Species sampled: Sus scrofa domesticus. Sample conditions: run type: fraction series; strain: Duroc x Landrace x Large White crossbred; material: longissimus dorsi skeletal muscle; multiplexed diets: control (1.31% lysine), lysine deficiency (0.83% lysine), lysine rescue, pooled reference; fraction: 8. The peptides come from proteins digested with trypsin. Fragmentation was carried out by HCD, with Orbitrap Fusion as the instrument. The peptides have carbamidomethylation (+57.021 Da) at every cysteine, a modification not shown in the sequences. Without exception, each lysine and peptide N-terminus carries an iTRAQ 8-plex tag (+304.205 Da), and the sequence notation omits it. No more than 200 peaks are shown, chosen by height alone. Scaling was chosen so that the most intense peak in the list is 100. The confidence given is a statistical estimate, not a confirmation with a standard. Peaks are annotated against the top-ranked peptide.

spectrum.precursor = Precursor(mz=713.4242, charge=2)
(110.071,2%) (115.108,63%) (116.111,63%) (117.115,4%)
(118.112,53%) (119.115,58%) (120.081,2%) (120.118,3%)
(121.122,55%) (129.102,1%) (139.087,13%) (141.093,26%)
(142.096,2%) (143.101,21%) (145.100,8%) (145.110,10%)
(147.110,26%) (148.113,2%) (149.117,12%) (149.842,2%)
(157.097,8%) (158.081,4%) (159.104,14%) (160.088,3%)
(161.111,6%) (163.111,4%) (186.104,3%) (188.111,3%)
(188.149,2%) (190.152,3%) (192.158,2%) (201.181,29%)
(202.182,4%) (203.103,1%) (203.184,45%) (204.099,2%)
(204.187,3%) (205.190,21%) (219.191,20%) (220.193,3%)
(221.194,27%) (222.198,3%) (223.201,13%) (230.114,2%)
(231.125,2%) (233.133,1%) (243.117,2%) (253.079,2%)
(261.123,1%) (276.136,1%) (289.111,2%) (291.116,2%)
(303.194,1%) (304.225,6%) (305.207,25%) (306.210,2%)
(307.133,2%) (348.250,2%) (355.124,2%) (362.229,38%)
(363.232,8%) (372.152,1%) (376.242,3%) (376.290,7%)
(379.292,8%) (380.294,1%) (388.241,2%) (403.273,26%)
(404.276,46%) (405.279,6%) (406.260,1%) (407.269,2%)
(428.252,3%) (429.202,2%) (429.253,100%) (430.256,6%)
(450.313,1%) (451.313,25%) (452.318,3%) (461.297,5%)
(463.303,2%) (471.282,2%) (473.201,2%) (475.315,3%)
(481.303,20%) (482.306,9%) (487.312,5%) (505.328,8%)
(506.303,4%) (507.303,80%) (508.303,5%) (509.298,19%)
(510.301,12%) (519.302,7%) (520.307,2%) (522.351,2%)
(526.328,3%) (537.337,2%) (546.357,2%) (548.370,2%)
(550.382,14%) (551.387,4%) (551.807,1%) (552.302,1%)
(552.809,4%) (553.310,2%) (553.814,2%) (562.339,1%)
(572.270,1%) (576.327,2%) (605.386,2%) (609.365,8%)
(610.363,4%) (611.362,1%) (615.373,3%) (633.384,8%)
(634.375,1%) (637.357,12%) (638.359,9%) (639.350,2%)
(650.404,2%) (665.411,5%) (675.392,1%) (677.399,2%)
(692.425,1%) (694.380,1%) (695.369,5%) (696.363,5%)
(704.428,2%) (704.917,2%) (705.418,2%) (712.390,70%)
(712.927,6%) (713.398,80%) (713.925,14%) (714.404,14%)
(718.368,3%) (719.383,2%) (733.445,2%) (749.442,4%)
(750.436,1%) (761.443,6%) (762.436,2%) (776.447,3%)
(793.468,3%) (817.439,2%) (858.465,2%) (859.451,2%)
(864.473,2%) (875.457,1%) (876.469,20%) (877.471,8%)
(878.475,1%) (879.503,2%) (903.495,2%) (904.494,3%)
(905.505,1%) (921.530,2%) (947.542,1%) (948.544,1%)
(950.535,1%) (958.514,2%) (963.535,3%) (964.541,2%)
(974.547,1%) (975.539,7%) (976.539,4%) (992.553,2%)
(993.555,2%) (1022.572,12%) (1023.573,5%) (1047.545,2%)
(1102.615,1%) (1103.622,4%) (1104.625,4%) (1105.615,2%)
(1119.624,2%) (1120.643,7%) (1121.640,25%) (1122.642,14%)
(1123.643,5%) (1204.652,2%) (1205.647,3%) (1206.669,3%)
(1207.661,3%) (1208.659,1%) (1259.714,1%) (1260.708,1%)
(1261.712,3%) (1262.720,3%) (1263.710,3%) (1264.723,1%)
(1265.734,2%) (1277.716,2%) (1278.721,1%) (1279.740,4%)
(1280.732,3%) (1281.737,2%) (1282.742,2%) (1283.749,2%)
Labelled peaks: 451.313 [y1]; 550.382 [y2]; 665.411 [y3]; 793.468 [y4]; 921.530 [y5]; 1022.572 [y6]; 404.276 [b1]; 505.328 [b2]; 633.384 [b3]; 761.443 [b4]; 876.469 [b5]; 975.539 [b6]; 776.447 [y4-NH3]; 904.494 [y5-NH3]; 487.312 [b2-H2O]; 615.373 [b3-H2O]; 858.465 [b5-H2O]; 859.451 [b5-NH3]; 958.514 [b6-NH3]; 376.290 [a1]; 605.386 [a3]; 733.445 [a4]; 947.542 [a6]; 704.428 [p-H2O²⁺]; 704.917 [p-NH3²⁺]; 115.108 [reporter ion]; 116.111 [reporter ion]; 117.115 [reporter ion]; 118.112 [reporter ion]; 119.115 [reporter ion]; 120.118 [reporter ion]; 121.122 [reporter ion]; 405.279 [b1 isotope]; 452.318 [y1 isotope]; 551.387 [y2 isotope]; 705.418 [p-NH3²⁺ isotope]; 877.471 [b5 isotope]; 878.475 [b5 2nd isotope]; 905.505 [y5-NH3 isotope]; 948.544 [a6 isotope]; 976.539 [b6 isotope]; 1023.573 [y6 isotope]
Possible identities:
1) VTQQDVK (confidence 0.99)
Modified residues: only the fixed ones | Molecular formula: C48[13C]14H108N16[15N]2O19 | Calculated monoisotopic mass: 1424.8449 Da | Mass error: -7.7 ppm | Intensity explained: 31% | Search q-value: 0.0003 | Observed mass: 1424.834 Da | Order not fixed by the main ion series: none